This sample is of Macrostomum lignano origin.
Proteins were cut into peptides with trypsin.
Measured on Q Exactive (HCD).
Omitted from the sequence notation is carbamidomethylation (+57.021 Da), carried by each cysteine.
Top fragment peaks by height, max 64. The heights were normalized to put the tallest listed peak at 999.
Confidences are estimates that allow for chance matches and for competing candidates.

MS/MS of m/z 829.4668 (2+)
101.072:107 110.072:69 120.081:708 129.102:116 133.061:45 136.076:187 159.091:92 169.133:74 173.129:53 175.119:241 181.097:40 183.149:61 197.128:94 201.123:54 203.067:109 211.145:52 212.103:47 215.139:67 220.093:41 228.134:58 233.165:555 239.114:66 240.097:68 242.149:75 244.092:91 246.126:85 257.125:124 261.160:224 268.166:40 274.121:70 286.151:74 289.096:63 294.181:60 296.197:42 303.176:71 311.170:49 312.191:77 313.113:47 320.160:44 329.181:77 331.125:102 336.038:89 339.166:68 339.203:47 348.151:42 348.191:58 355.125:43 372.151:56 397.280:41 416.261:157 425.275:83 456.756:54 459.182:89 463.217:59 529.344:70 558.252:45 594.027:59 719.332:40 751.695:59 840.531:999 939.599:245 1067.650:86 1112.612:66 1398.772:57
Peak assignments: {"175.119": "y1", "303.176": "y2", "416.261": "y3", "529.344": "y4", "840.531": "y7", "939.599": "y8", "1067.650": "y9", "261.160": "b2", "348.191": "b3", "463.217": "b4", "719.332": "b6", "286.151": "y2-NH3", "233.165": "a2", "169.133": "internal VP-CO", "173.129": "internal LS-CO", "197.128": "internal VP", "201.123": "internal LS", "203.067": "internal SD", "215.139": "internal TL", "228.134": "internal QV", "242.149": "internal IQ", "244.092": "internal DQ", "257.125": "internal QQ", "294.181": "internal PTL-H2O", "312.191": "internal PTL", "313.113": "internal SDQ-H2O", "331.125": "internal SDQ", "372.151": "internal DQQ", "425.275": "internal PTLI", "459.182": "internal SDQQ", "101.072": "immonium Q", "120.081": "immonium F"}
Best match: FLSDQQVPTLIIQR (99%)
Theoretical neutral mass: 1656.9199 Da
Explained intensity: 71%
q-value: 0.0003
Order not fixed by the main ion series: F1-L2, P8-L10